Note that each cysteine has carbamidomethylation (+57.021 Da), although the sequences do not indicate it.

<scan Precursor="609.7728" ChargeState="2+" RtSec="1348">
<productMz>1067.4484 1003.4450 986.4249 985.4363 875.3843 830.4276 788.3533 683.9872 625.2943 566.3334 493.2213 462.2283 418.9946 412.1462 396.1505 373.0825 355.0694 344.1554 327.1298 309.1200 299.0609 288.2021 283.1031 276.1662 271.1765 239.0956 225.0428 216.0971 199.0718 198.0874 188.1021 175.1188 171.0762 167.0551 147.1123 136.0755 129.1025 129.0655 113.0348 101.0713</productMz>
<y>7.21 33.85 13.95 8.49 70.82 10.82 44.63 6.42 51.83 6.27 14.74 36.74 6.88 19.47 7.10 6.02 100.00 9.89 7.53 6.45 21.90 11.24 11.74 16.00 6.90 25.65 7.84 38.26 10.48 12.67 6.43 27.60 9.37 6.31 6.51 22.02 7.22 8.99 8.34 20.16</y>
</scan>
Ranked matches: {"TNQSYYGETR": "almost certain, 99%"}
Molecular formula: C51H75N15O20 | Calculated mass: 1217.5313 Da | Explained intensity: 59% | Bond coverage: 7 of 9 | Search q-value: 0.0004 | Observed mass: 1217.531 Da
Fragment assignments: 101.0713 imm Q, 136.0755 imm Y, 175.1188 y1, 188.1021 a2, 198.0874 b2-H2O, 199.0718 b2-NH3, 216.0971 b2, 276.1662 y2, 327.1298 b3-NH3, 344.1554 b3, 462.2283 y4, 493.2213 y8-H2O++, 625.2943 y5, 788.3533 y6, 875.3843 y7, 985.4363 y8-H2O, 986.4249 y8-NH3, 1003.4450 y8

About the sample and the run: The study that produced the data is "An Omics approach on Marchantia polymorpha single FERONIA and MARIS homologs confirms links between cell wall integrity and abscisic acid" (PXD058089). Sample organism: Marchantia polymorpha. Digestion protease: trypsin. For these measurements the instrument was Q Exactive Plus and fragmentation was done by HCD.